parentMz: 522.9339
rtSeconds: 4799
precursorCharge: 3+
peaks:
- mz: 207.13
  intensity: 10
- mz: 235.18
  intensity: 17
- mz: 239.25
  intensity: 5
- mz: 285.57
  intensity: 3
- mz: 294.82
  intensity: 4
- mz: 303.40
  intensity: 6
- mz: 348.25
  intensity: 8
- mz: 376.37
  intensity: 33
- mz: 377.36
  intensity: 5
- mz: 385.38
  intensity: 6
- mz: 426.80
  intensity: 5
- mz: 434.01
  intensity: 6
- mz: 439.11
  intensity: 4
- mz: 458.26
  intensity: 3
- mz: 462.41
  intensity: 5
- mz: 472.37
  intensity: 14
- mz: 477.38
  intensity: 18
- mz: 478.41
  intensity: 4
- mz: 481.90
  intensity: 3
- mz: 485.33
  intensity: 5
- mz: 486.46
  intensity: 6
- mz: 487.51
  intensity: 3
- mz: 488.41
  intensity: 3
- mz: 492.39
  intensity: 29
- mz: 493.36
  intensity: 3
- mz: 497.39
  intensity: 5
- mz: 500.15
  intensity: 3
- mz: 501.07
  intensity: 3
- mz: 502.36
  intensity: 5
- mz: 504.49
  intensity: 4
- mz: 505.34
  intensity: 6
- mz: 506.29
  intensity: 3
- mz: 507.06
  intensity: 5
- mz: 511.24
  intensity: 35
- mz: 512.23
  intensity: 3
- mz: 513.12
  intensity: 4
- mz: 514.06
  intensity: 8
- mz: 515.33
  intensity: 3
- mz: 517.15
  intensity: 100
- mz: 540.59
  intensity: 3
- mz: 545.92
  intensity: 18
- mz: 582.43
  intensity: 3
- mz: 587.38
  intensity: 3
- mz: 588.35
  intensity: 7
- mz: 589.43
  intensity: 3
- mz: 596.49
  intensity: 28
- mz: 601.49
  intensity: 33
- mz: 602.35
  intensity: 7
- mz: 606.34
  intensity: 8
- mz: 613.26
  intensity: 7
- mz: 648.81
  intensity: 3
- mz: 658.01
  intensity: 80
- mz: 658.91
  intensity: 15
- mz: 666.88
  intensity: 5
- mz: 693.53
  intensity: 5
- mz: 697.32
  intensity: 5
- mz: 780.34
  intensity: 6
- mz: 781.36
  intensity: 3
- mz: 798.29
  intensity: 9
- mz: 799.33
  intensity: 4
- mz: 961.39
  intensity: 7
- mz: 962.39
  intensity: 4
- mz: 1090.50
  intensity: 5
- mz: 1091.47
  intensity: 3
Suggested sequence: YALYDATYETK(tmt)
Match probability: 99%
Formula: C70[13C]4H108N13[15N]O23 | Explained intensity: 70% | Cleavages seen: 8 of 10 | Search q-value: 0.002 | Measured neutral mass: 1565.780 Da | Order not fixed by the main ion series: Y1-A2, D5-A6
Interpreted peaks:
* 207.13 = a(2)
* 235.18 = b(2)
* 348.25 = b(3)
* 376.37 = y(1)
* 377.36 = y(1) M+1
* 472.37 = b(8)-H2O++
* 477.38 = y(2)
* 478.41 = y(2) M+1
* 511.24 = b(4)
* 512.23 = b(4) M+1
* 517.15 = p-H2O+++
* 545.92 = b(9)++
* 588.35 = y(3)-H2O
* 596.49 = b(10)++
* 601.49 = y(8)-H2O++
* 606.34 = y(3)
* 658.01 = y(9)-H2O++
* 666.88 = y(9)++
* 697.32 = b(6)
* 780.34 = b(7)-H2O
* 781.36 = b(7)-H2O M+1
* 798.29 = b(7)
* 799.33 = b(7) M+1
* 961.39 = b(8)
* 962.39 = b(8) M+1
* 1090.50 = b(9)
* 1091.47 = b(9) M+1

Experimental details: This sample is of Homo sapiens origin. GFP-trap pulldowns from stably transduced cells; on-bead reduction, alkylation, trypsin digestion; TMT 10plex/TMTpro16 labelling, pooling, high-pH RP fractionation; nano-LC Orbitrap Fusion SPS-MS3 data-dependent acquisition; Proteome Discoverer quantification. Sample conditions: material: GFP-trap pulldown from cultured cells; treatment: GFP-trap pull-down; method: TMT 10plex, high-pH fractionated, SPS-MS3, Proteome Discoverer result file. Protease: trypsin. Ion dissociation was performed by CID. Fragment masses are of low resolution, good to about 0.5 m/z.